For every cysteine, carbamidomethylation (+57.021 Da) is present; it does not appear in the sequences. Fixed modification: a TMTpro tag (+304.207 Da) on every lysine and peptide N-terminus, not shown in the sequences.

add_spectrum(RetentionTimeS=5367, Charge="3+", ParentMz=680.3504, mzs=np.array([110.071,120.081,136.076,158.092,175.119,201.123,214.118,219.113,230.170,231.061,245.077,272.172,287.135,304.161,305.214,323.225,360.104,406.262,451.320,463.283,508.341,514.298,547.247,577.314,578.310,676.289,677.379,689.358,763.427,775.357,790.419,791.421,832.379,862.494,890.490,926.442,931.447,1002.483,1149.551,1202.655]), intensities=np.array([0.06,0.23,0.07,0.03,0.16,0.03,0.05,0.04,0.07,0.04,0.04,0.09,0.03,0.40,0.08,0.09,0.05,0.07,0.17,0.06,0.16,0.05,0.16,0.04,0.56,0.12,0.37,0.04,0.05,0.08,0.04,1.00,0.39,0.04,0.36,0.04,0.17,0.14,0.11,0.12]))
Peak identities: 791.421 = b5, 578.310 = b3, 304.161 = y2, 832.379 = y8, 677.379 = b4, 890.490 = b6, 120.081 = imm F, 931.447 = y9, 175.119 = y1, 547.247 = y5, 1002.483 = y10, 676.289 = y6, 1149.551 = y11, 775.357 = y7, 305.214 = intact tag, 463.283 = b2, 763.427 = a5, 214.118 = internal-VN, 219.113 = internal-FA, 862.494 = a6, 245.077 = internal-DE, 287.135 = y2-NH3, 158.092 = y1-NH3
Top candidate: SADVNVFAVGVEGADER (99%)
Mods: only the fixed ones
Precursor error: +0.1 ppm
Matched intensity: 79%
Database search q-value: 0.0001
Organism: Mus musculus
Precursor neutral mass: 2038.029 Da
Order taken from the database: S1-A2, G13-D15

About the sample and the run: The sample analysed here came from Mus musculus. Experimental condition: material: chondrocytes; extract: total protein (unenriched); fraction: 08. The enzyme used for digestion was trypsin. The instrument in this experiment was Orbitrap Fusion Lumos.